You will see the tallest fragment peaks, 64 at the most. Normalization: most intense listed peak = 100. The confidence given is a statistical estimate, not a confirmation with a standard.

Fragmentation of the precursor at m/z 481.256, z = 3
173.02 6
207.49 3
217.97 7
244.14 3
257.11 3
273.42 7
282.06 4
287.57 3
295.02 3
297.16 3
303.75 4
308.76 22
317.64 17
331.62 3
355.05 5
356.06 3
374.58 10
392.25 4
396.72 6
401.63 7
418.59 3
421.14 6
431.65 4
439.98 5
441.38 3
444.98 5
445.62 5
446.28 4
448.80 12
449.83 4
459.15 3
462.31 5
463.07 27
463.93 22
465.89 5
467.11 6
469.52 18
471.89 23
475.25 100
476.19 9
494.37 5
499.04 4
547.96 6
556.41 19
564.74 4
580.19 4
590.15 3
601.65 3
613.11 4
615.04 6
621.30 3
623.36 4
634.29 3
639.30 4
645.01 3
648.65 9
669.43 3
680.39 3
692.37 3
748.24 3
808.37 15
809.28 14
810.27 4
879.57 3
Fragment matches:
- y2, 217.97
- y4, 494.37
- y5, 623.36
- y7, 808.37
- b4, 462.31
- b6^2+, 317.64
- b7, 748.24
- b7^2+, 374.58
- b10^2+, 556.41
- b12^2+, 648.65
- b6-H2O^2+, 308.76
- a3, 297.16
ID: RPAHTANAEYIAK
How sure: 99%
Modified residues: none
Elemental formula: C63H100N20O19
Calculated mass: 1440.7474 Da
Explained intensity: 23%
Backbone bonds with an ion: 8 of 12
Protein match: Tyrosinase copper-binding domain-containing protein (KP509_05G097300, A0A8T2UP64)
Location: 86-98
Measured neutral mass: 1440.746 Da
Stretches of unproven order: R1-H4, T5-A6

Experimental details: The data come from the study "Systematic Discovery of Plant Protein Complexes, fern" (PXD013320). organism=Ceratopteris richardii. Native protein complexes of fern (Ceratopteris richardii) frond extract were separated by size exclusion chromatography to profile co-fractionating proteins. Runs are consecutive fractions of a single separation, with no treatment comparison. Experimental condition: run type: fraction series; material: frond extract; extract: native extract, size exclusion chromatography. Cleavage enzyme: trypsin. Analysis was carried out on Orbitrap Fusion. Fragment m/z values are accurate only to about 0.5.